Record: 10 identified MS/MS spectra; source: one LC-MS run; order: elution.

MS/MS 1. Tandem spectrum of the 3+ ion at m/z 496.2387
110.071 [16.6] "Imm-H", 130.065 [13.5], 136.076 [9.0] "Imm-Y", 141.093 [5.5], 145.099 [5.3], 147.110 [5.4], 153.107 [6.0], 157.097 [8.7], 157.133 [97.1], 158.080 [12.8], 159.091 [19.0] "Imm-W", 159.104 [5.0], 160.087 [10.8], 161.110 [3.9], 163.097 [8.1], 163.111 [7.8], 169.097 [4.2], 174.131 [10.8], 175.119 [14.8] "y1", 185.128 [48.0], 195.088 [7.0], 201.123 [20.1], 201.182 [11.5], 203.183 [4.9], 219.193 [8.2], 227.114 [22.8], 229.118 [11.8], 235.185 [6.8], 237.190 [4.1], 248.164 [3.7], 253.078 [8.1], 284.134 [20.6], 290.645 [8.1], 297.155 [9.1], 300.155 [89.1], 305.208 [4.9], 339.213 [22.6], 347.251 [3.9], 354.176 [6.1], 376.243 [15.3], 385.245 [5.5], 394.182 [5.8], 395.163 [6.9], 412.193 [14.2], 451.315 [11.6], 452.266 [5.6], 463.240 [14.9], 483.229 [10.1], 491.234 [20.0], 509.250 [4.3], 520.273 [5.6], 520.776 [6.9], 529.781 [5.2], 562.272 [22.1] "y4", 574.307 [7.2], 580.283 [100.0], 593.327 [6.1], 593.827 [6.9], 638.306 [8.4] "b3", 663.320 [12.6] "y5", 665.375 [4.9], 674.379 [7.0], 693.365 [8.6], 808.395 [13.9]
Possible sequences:
- (itraq8)-AM(ox)DWTSYHR, probability 0.90
Bond coverage: 4 of 8 | Precursor neutral mass: 1485.694 Da

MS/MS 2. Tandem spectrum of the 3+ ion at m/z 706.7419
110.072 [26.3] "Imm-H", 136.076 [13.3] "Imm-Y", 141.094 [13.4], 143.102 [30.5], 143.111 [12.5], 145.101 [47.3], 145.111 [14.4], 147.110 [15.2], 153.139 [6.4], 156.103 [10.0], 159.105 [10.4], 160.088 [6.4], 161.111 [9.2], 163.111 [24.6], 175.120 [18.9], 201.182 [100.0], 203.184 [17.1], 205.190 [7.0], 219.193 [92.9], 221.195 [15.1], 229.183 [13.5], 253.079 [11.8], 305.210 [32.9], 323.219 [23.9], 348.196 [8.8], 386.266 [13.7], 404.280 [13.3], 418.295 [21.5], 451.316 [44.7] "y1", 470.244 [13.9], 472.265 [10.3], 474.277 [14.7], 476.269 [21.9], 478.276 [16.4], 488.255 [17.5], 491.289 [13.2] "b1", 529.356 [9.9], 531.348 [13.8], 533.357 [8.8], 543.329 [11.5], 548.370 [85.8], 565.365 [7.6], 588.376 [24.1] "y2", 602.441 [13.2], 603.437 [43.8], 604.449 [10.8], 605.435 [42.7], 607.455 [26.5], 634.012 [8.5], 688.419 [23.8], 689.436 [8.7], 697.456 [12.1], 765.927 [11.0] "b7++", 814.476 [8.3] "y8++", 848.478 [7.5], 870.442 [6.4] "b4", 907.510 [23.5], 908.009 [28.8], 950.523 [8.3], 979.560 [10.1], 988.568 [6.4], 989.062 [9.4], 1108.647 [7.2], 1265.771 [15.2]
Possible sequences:
- (itraq8)-WYSEIK(itraq8)DHK(itraq8), probability 0.90
Bond coverage: 4 of 8 | Precursor neutral mass: 2117.204 Da

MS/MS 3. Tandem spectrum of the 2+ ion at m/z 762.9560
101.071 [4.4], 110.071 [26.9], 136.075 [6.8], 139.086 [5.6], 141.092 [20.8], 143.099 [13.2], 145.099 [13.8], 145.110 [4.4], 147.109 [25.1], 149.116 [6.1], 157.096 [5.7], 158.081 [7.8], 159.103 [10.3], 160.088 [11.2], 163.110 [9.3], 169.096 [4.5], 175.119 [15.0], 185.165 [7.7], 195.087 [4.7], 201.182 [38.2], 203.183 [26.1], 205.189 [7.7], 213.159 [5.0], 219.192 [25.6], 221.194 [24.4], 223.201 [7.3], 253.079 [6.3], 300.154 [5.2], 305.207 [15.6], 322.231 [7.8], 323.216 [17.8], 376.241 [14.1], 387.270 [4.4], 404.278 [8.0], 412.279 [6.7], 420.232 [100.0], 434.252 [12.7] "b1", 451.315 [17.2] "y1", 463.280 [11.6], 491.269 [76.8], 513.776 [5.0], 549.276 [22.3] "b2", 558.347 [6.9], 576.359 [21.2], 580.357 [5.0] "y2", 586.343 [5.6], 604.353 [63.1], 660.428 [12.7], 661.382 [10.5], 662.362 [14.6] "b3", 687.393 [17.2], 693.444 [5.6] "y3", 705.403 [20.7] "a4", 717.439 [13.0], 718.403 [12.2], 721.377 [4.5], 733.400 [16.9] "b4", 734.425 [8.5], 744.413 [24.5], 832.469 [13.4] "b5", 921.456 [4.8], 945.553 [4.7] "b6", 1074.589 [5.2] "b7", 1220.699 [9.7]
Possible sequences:
- (itraq8)-EDLAVLEK(itraq8), probability 0.90
Bond coverage: 7 of 7 | Precursor neutral mass: 1523.897 Da

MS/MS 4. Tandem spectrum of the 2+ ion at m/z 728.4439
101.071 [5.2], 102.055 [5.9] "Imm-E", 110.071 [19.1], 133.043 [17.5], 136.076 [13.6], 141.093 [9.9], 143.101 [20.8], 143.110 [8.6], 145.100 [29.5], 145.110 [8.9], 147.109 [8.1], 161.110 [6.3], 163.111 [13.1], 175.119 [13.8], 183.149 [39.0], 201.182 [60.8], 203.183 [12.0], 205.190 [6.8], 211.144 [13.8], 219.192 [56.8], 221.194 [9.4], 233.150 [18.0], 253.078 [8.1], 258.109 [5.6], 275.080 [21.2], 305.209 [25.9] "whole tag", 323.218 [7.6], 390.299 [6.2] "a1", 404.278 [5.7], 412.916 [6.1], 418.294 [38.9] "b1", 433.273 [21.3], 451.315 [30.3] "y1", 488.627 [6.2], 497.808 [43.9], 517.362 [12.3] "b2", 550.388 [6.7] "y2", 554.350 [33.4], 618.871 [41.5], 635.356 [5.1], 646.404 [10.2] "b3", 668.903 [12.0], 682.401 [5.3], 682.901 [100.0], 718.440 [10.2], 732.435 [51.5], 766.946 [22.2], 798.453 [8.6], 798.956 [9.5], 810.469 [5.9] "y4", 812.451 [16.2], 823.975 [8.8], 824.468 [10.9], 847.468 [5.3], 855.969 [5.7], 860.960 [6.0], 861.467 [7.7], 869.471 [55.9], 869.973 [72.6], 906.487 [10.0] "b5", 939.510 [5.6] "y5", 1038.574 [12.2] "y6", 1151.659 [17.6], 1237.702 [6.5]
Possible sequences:
- (itraq8)-IVEMEVK(itraq8), probability 0.90
Bond coverage: 5 of 6 | Precursor neutral mass: 1454.873 Da

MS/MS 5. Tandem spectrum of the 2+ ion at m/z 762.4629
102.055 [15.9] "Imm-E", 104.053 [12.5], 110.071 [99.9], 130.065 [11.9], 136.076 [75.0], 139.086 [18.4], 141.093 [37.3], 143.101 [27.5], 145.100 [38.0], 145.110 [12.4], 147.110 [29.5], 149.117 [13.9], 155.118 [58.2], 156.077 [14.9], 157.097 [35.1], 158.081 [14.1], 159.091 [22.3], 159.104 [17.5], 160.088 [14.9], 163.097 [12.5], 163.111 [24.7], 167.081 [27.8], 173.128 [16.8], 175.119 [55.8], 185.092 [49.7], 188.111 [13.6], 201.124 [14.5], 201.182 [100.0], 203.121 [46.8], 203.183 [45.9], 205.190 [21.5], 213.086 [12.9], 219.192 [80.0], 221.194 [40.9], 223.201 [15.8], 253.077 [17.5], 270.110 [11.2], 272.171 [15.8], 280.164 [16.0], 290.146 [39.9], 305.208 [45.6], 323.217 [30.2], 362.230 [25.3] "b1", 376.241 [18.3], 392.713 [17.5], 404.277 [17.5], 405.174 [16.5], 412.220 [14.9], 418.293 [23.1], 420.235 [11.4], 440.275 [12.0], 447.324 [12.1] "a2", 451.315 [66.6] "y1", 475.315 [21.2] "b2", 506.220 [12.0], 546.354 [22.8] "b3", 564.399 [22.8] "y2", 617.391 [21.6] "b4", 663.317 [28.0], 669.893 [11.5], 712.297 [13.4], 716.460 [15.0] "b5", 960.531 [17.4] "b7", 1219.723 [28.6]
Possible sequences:
- (itraq8)-GLAAVEDLK(itraq8), probability 0.90
Bond coverage: 7 of 8 | Precursor neutral mass: 1522.911 Da

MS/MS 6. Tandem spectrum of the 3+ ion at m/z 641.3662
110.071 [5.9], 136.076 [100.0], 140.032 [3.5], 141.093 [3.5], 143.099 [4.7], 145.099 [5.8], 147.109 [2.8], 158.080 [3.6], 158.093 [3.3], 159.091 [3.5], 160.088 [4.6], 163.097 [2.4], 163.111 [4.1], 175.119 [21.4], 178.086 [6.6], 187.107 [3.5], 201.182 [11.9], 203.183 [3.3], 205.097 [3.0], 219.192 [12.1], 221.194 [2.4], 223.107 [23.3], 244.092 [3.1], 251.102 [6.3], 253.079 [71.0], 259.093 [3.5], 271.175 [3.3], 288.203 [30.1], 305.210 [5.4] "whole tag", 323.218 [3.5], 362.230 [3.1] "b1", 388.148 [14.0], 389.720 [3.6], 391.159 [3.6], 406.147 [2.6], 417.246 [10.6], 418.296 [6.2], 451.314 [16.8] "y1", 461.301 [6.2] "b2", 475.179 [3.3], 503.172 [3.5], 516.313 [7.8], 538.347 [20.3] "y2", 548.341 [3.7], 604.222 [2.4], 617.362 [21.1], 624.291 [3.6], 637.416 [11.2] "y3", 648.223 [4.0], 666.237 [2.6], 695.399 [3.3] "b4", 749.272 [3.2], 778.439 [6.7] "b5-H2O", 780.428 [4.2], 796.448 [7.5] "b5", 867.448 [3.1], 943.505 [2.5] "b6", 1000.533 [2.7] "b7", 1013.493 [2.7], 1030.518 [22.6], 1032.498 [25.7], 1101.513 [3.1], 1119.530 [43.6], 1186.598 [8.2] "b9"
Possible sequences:
- (itraq8)-GVSFTFGADVVSK(itraq8), probability 0.90
Bond coverage: 10 of 12 | Precursor neutral mass: 1921.077 Da

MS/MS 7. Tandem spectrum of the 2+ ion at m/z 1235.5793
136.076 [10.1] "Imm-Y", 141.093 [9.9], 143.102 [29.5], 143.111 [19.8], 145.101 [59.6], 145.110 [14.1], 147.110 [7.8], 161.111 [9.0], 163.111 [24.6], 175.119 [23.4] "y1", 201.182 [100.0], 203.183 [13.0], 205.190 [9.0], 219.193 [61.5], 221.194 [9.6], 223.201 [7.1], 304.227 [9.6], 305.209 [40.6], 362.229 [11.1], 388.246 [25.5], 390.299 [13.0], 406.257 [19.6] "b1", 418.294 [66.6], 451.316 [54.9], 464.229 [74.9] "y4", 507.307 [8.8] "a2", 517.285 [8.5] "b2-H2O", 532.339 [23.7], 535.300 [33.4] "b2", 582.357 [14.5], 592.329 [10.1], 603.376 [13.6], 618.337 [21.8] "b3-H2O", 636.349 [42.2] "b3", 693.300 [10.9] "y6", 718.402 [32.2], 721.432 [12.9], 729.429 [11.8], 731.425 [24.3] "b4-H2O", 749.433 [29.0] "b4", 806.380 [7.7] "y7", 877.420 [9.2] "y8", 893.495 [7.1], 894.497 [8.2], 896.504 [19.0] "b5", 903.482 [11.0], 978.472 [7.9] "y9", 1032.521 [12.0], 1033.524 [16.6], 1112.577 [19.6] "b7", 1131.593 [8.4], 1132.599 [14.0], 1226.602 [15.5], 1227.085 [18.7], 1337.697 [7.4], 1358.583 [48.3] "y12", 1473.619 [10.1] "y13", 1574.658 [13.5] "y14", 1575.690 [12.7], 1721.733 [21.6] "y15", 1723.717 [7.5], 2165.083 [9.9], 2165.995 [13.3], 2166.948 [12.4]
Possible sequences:
- (itraq8)-TETIFTDGC(cam)YTALNDSAMR, probability 0.99
Bond coverage: 13 of 18 | Precursor neutral mass: 2469.144 Da

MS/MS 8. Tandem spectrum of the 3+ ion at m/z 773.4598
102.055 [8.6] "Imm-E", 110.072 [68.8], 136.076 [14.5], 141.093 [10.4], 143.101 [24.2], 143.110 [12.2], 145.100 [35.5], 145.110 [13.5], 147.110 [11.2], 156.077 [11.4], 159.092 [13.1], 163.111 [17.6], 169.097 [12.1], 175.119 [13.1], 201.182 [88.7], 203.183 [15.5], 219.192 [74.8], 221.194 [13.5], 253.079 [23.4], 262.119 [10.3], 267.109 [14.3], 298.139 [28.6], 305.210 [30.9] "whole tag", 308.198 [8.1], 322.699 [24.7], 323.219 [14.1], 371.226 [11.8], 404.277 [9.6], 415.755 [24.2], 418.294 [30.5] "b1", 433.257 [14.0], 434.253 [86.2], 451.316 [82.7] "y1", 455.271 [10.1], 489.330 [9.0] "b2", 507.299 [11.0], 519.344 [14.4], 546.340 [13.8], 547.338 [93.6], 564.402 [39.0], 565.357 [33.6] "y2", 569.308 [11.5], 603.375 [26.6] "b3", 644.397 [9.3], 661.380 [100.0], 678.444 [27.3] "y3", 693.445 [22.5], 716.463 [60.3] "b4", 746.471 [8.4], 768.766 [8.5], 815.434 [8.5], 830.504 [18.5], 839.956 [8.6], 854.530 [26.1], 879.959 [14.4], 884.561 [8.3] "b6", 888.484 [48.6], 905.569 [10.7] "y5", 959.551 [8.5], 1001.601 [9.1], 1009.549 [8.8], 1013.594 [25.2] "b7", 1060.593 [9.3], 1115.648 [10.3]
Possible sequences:
- (itraq8)-IANLPAEVSDVNLLNK(itraq8), probability 0.99
Bond coverage: 10 of 15 | Precursor neutral mass: 2317.358 Da

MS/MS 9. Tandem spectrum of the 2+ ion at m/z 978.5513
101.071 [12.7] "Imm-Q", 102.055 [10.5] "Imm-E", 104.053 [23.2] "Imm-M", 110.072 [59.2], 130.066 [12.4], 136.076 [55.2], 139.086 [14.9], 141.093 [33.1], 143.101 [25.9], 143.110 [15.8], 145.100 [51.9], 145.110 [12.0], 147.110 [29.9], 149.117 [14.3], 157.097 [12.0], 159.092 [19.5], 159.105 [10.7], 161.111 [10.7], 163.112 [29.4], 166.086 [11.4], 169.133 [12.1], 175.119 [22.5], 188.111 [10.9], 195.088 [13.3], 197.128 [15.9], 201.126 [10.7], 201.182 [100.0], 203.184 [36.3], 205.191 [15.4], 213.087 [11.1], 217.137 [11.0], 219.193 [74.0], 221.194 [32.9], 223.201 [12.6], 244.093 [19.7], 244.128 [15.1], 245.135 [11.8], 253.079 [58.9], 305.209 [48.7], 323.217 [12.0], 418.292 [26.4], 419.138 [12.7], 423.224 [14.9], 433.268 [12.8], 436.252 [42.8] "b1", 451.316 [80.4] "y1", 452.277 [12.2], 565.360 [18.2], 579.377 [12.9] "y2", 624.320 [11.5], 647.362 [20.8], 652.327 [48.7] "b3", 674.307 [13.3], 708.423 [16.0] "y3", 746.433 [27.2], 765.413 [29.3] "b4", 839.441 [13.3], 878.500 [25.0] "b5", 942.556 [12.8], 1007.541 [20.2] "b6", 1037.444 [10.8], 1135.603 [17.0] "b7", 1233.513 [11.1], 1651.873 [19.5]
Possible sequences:
- (itraq8)-MTDLLEQIEQK(itraq8), probability 0.99
Bond coverage: 9 of 10 | Precursor neutral mass: 1955.088 Da

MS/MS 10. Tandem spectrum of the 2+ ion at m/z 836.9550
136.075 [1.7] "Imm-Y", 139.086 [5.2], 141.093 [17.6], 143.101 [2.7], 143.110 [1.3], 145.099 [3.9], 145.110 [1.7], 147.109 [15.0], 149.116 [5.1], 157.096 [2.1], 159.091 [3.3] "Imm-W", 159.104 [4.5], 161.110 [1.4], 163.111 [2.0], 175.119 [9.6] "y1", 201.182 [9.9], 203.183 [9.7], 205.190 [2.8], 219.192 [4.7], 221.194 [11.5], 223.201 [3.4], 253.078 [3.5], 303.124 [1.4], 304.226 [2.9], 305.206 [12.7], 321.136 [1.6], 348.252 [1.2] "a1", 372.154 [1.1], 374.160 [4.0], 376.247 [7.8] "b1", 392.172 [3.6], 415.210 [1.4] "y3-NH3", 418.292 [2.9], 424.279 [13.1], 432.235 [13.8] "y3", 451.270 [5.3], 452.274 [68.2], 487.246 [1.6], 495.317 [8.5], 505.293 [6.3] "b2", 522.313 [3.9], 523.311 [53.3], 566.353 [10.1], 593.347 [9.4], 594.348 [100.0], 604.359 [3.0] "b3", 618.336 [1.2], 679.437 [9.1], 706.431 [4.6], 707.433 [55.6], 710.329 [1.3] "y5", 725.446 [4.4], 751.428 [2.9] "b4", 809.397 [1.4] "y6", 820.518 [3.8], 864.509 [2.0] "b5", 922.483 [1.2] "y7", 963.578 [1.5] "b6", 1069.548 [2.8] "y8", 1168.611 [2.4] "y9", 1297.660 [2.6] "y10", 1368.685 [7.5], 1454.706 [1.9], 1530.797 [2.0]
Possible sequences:
- (itraq8)-AEVFLVYDWAR, probability 0.90
Bond coverage: 8 of 10 | Precursor neutral mass: 1671.895 Da

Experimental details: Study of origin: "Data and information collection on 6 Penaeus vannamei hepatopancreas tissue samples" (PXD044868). Organism(s): Penaeus vannamei. Sample details: material: hepatopancreas; treatment: white spot syndrome virus infection; time: 12 h post infection. Digested with trypsin. Mass spectrometer used: Q Exactive HF.